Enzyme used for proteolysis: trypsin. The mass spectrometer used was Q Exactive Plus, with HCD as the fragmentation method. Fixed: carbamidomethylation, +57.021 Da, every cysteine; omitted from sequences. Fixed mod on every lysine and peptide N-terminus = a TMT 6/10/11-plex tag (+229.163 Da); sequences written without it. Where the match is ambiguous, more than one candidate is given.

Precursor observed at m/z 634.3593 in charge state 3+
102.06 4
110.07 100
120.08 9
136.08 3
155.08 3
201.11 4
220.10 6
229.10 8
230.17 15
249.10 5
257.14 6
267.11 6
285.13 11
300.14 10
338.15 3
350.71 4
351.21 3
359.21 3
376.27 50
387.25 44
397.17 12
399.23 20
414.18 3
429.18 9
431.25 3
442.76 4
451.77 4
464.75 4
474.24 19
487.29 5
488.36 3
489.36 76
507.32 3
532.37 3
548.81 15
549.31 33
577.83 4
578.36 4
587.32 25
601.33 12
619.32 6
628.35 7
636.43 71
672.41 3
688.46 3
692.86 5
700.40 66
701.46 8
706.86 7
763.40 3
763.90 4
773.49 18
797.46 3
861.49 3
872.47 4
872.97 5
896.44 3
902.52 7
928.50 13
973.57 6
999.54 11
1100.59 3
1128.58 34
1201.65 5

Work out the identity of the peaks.
376.27 (y1+), 489.36 (y2+), 636.43 (y3+), 773.49 (y4+), 387.25 (y4++), 902.52 (y5+), 451.77 (y5++), 973.57 (y6+), 487.29 (y6++), 1201.65 (y8+), 601.33 (y8++), 359.21 (b1+), 474.24 (b2+), 587.32 (b3+), 700.40 (b4+), 797.46 (b5+), 928.50 (b6+), 999.54 (b7+), 1128.58 (b8+), 706.86 (b10++), 763.40 (b11++), 442.76 (y5-H2O++), 672.41 (a4+), 1100.59 (a8+), 628.35 (p-H2O+++), 201.11 (internal-PM-CO), 229.10 (internal-PM), 249.10 (internal-EH-H2O), 257.14 (internal-HF-CO), 267.11 (internal-EH), 285.13 (internal-HF), 300.14 (internal-PMA), 338.15 (internal-AEH), 414.18 (internal-EHF), 429.18 (internal-PMAE), 102.06 (imm E), 110.07 (imm H), 120.08 (imm F), 230.17 (cleaved tag), 763.90 (b11++ isotope)

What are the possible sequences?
{"EDILPMAEHFLK": "firm, 99%"}

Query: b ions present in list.
b1, b2, b3, b4, b5, b6, b7, b8, b10 and b11.